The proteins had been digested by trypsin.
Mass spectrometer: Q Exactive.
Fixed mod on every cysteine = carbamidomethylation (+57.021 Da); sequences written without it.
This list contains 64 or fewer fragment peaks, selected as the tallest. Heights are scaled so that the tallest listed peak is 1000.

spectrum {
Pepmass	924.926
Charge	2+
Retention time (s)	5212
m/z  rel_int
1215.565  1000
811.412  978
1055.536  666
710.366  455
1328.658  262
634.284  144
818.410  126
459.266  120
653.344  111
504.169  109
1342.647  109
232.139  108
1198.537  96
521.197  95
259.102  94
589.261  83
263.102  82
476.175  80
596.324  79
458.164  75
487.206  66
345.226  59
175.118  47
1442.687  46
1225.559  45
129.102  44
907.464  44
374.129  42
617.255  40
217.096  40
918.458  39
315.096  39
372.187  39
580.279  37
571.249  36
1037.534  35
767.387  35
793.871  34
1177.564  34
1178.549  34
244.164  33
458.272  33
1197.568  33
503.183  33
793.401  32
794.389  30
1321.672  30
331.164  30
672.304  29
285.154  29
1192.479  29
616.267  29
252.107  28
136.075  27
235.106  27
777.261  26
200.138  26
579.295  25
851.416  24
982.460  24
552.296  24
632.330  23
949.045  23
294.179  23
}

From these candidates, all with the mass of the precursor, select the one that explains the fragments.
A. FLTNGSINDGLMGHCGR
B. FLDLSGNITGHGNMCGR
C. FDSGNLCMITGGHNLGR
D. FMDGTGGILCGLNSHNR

C - FDSGNLCMITGGHNLGR.

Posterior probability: 0.99
Fragment annotation:
175.12  y1
232.14  y2
345.23  y3
459.27  y4
596.32  y5
653.34  y6
710.37  y7
811.41  y8
1055.54  y10
1215.57  y11
1328.66  y12
1442.69  y13
793.87  y15++
263.10  b2
521.20  b5
634.28  b6
579.30  y5-NH3
793.40  y8-H2O
794.39  y8-NH3
907.46  y9-NH3
1037.53  y10-H2O
1198.54  y11-NH3
503.18  b5-H2O
504.17  b5-NH3
616.27  b6-H2O
617.26  b6-NH3
235.11  a2
252.11  int. HN
259.10  int. SGN
285.15  int. GNL
372.19  int. SGNL
374.13  int. DSGN